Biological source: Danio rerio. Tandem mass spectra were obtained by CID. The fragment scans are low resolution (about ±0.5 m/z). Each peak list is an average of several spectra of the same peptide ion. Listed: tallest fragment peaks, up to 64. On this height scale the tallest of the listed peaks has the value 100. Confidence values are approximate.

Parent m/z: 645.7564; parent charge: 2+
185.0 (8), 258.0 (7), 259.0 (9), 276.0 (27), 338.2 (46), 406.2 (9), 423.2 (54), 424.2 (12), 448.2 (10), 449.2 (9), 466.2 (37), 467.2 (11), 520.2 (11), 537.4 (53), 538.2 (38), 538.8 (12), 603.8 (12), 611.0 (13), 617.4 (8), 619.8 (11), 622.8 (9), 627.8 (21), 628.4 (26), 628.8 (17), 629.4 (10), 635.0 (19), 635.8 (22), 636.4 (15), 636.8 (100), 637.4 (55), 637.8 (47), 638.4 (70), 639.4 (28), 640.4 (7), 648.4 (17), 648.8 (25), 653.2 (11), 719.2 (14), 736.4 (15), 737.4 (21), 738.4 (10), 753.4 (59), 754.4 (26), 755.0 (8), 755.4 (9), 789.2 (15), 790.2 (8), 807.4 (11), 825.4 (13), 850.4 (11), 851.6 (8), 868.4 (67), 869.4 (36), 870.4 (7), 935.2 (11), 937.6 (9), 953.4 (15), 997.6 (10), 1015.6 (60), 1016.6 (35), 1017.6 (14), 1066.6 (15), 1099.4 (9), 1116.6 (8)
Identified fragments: 258.0 b2-H2O; 276.0 b2; 338.2 y2; 423.2 b3; 424.2 b3+i; 448.2 y3-H2O; 466.2 y3; 467.2 y3+i; 520.2 b4-H2O; 537.4 y4; 636.8 precursor-H2O²⁺; 638.4 y5; 639.4 y5+i; 653.2 b5; 753.4 y6; 754.4 y6+i; 807.4 b7-H2O; 825.4 b7; 850.4 y7-H2O; 868.4 y7; 869.4 y7+i; 953.4 b8; 1015.6 y8; 1016.6 y8+i; 1099.4 b9-NH3
Match: C[Carbamidomethyl]DFDDTAQYR
Est. probability: 99%
PTMs: carbamidomethylation on C1
Elemental formula: C53H75N15O21S
Residues whose order the peaks leave open: C1-D2, Y9-R10